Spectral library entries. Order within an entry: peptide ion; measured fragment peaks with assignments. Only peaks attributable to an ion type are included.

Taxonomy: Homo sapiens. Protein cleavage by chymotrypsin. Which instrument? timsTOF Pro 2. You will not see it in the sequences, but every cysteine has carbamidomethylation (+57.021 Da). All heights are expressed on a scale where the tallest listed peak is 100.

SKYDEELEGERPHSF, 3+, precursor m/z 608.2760
804.359 [100] "y13++"
829.393 [45] "y7+"
602.628 [42] "parent-NH3+++"
722.833 [30] "y12++"
786.371 [25] "b13++ 13C"
602.296 [23] "parent-H2O+++"
752.321 [21] "b6+"
785.867 [19] "b13++"
536.290 [17] "y9++"
795.864 [15] "y13-NH3++"
643.354 [12] "y5+"
958.437 [9] "y8+"
665.303 [7] "y11++"
795.362 [6] "y13-H2O++"
590.783 [6] "b10++"
623.286 [6] "b5+"
708.345 [6] "b12-H2O++"
668.831 [6] "b11++"
796.355 [6] "y13-NH3++ 13C"
ID confidence: confident

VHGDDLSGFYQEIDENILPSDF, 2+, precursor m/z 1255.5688
578.305 [100] "y5+"
1023.974 [33] "b18++ 13C"
1247.034 [26] "parent-NH3++"
966.930 [25] "b17++"
1023.472 [18] "b18++"
928.413 [16] "b9+"
805.420 [12] "y7+"
724.343 [12] "b7+"
1071.995 [9] "b19++"
1246.539 [8] "parent-H2O++"
910.393 [8] "b16++"
637.313 [7] "b6+"
1115.497 [6] "b20++"
725.336 [5] "b7+ 13C"
1173.009 [5] "b21++"
1091.468 [4] "b10+"
691.387 [4] "y6+"
1049.457 [4] "y9+"
1014.452 [4] "b18-H2O++"
ID confidence: confident

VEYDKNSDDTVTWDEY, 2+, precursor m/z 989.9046
713.294 [100] "y5+"
899.377 [21] "b15++"
1267.525 [19] "b11+ 13C"
1266.514 [18] "b11+"
777.347 [13] "b13++"
1028.424 [12] "y8+"
768.853 [11] "b13-NH3++"
875.858 [7] "y14++"
981.405 [7] "parent-NH3++"
1367.567 [7] "b12+"
812.348 [6] "y6+"
431.181 [6] "internal DDTV"
951.403 [6] "b8+"
834.865 [6] "b14++"
836.377 [6] "b7+"
768.353 [5] "b13-H2O++"
624.786 [4] "b11-H2O++"
826.353 [4] "b14-NH3++"
ID confidence: probable

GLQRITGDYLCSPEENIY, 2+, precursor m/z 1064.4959
974.460 [100] "b17++ 13C"
973.962 [63] "b17++"
764.355 [46] "y6+"
851.373 [41] "y7+"
917.426 [28] "b16++"
841.458 [17] "b8+"
1277.604 [16] "b11+"
1117.581 [15] "b10+"
669.413 [14] "b6+"
1056.000 [12] "parent-NH3++"
726.435 [12] "b7+"
1004.513 [11] "b9+"
1011.399 [9] "y8+"
ID confidence: confident